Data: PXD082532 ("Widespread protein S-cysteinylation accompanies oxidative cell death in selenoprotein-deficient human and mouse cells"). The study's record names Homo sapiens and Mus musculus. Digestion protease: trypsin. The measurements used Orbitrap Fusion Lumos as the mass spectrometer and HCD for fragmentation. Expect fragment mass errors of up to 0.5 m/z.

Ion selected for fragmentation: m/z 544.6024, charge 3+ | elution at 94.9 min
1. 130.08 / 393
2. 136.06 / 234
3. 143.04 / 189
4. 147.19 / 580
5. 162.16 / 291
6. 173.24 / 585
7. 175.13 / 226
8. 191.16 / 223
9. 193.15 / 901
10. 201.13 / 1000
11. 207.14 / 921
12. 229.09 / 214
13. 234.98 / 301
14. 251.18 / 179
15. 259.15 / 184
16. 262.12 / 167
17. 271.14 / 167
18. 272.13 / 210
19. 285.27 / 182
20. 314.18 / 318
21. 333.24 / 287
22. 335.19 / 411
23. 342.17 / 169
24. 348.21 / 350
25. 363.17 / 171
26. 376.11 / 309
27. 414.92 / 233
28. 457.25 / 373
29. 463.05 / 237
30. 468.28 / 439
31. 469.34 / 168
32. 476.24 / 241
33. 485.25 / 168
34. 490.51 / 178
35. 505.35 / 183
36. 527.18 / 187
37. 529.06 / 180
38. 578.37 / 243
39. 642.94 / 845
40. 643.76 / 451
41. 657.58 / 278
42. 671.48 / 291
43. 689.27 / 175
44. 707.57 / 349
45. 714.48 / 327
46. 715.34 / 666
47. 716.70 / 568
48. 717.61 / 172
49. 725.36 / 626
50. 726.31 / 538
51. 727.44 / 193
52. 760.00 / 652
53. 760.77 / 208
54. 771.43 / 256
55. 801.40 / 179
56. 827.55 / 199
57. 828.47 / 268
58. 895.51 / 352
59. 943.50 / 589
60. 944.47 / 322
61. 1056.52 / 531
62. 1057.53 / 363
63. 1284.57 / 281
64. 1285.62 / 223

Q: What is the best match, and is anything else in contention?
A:
- ISFC(+125.05)LDIHNMSVK - 0.99

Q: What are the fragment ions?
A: y1 (147.19), a2 (173.24), b2 (201.13), y2-NH3 (229.09), y3 (333.24), b3 (348.21), y7++ (414.92), y9++ (529.06), y5 (578.37), y10++ (642.94), b5 (689.27), y6 (715.34), y11++ (716.70), y12++ (760.00), y7 (828.47), y8 (943.50), y8 isotope (944.47), y9 (1056.52), y9 isotope (1057.53), y10 (1284.57), y10 isotope (1285.62)

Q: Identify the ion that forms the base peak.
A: m/z 201.13 is due to b2, that is, the first 2 residues (IS), charge 1+.

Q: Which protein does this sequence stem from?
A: 26S proteasome non-ATPase regulatory subunit 3 (PSMD3, O43242, Homo sapiens), residues 480 to 492; it is shared, with other genes numbering 1.